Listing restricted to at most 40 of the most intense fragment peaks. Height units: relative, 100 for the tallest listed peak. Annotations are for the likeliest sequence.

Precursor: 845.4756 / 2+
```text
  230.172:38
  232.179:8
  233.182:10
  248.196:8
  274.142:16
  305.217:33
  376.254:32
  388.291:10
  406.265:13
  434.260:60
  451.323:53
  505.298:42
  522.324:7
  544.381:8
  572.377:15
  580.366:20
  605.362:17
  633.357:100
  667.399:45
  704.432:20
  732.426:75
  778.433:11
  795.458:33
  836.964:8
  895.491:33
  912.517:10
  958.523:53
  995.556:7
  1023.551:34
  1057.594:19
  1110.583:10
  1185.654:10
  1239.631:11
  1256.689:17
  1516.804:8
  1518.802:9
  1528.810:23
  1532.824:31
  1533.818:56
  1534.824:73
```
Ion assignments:
y_1 +K[TMTpro]	451.323
y_2 +E	580.366
y_3 +S	667.399
y_4 +Q	795.458
y_5 +Y	958.523
y_6 +V	1057.594
y_7 +Q	1185.654
y_8 +A	1256.689
b_1 +[TMTpro]-E	434.260
b_2 +A	505.298
b_3 +Q	633.357
b_4 +V	732.426
b_5 +Y	895.491
b_6 +Q	1023.551
b_7 +S	1110.583
b_8 +E	1239.631
y_4-NH3	778.433
a_1	406.265
a_3	605.362
a_4	704.432
a_6	995.556
precursor-NH3^2+	836.964
intact tag	305.217
Peptide call: [TMTpro]-EAQVYQSEK[TMTpro]
ID confidence: firm, 99%
Modifications: a TMTpro tag on the N-terminus and a TMTpro tag on K9 | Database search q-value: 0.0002 | From protein: Centrosomal protein of 170 kDa (Cep170, Q6A065) | Location: 676-684 | Taxon: Mus musculus

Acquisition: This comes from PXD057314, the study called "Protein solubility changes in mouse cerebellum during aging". The origin of the sample is Mus musculus. Conditions of this sample: run type: fraction series; material: cerebellum; fraction: 54. Proteins were digested with trypsin. Acquired on Orbitrap Exploris 480 with HCD.